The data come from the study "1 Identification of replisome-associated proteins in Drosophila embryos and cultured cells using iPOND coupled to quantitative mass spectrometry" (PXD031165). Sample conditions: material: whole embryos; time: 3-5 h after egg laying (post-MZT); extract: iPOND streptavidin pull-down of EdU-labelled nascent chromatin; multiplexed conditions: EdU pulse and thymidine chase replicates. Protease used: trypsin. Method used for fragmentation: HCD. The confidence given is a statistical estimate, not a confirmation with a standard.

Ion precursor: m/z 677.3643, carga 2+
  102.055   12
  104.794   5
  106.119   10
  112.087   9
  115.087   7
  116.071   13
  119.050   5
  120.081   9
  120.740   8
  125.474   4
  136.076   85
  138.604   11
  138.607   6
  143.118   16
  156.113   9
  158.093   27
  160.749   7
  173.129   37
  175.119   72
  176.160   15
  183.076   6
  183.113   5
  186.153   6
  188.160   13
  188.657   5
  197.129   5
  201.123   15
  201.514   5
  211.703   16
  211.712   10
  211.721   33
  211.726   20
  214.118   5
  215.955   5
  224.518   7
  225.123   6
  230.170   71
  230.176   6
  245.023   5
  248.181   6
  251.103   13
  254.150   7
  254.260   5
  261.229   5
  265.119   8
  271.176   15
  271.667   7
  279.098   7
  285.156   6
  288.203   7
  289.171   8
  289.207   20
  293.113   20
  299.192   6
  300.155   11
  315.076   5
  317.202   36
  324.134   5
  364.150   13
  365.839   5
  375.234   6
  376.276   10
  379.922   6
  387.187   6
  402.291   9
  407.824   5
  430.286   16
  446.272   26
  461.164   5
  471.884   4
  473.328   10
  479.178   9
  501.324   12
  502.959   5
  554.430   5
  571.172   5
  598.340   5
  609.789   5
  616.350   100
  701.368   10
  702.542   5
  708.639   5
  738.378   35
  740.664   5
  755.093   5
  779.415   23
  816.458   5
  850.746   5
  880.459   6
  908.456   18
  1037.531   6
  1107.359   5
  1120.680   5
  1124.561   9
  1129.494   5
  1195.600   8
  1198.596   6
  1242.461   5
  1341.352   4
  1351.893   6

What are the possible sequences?
[TMT6plex]-SLADYEASIR
Certainty: 0.99

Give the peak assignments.
102.06 -> imm. E, 112.09 -> imm. R-NH3, 136.08 -> imm. Y, 158.09 -> y1-NH3, 173.13 -> internal-SI-CO, 175.12 -> y1, 183.11 -> internal-SI-H2O, 201.12 -> internal-SI, 230.17 -> cleaved tag, 251.10 -> internal-DY-CO, 265.12 -> internal-YE-CO, 271.18 -> y2-NH3, 279.10 -> internal-DY, 288.20 -> y2, 289.21 -> a1, 293.11 -> internal-YE, 300.16 -> internal-LAD, 317.20 -> b1, 364.15 -> internal-YEA, 375.23 -> y3, 402.29 -> a2, 430.29 -> b2, 446.27 -> y4, 473.33 -> a3, 479.18 -> internal-ADYE, 501.32 -> b3, 598.34 -> b4-H2O, 616.35 -> b4, 738.38 -> y6, 779.42 -> b5, 880.46 -> a6, 908.46 -> b6, 1037.53 -> y9

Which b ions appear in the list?
b1, b2, b3, b4, b5 and b6.

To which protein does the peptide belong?
LD31322p (Dmel\CG12301, Q9VUR2), residues 697 to 706.

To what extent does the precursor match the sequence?
The error is +0.1 ppm, given a calculated m/z of 677.3642.